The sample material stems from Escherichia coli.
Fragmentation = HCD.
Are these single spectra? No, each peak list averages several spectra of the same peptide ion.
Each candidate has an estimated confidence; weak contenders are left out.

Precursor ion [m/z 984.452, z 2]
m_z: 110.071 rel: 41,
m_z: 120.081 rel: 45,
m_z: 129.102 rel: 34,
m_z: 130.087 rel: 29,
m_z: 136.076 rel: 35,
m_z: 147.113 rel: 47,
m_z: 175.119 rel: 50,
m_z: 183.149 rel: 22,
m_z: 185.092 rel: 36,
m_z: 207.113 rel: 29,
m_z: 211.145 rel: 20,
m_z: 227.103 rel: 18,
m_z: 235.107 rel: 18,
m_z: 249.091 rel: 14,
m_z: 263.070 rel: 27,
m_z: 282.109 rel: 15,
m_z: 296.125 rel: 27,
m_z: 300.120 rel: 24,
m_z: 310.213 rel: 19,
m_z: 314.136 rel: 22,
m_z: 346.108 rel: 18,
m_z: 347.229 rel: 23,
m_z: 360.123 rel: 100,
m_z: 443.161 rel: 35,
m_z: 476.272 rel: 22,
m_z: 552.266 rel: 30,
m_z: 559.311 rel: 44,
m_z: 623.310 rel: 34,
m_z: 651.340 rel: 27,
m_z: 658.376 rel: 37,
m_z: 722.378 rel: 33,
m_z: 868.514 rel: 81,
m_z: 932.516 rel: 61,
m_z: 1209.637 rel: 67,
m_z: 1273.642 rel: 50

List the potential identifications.
FSPDM[Oxidation]TPEDPIVM[Oxidation]ESIK
Assignment confidence: 0.99

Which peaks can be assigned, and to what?
m/z 360.123: int. PDM[Oxidation]
m/z 868.514: y8-CH4SO+
m/z 1209.637: y11-CH4SO+
m/z 932.516: y8+
m/z 1273.642: y11+
m/z 147.113: y1+
m/z 120.081: imm F
m/z 559.311: y5-CH4SO+
m/z 658.376: y6-CH4SO+
m/z 623.310: y5+
m/z 129.102: y1-H2O+
m/z 722.378: y6+
m/z 552.266: int. PEDPI
m/z 207.113: a2+
m/z 130.087: y1-NH3+
m/z 651.340: int. PEDPIV
m/z 300.120: int. SPD
m/z 347.229: y3+
m/z 476.272: y4+
m/z 310.213: int. PIV
m/z 235.107: b2+
m/z 282.109: int. SPD-H2O

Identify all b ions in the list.
b2.

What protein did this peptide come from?
Thioredoxin/glutathione peroxidase BtuE (btuE, P06610), residues 162 to 178.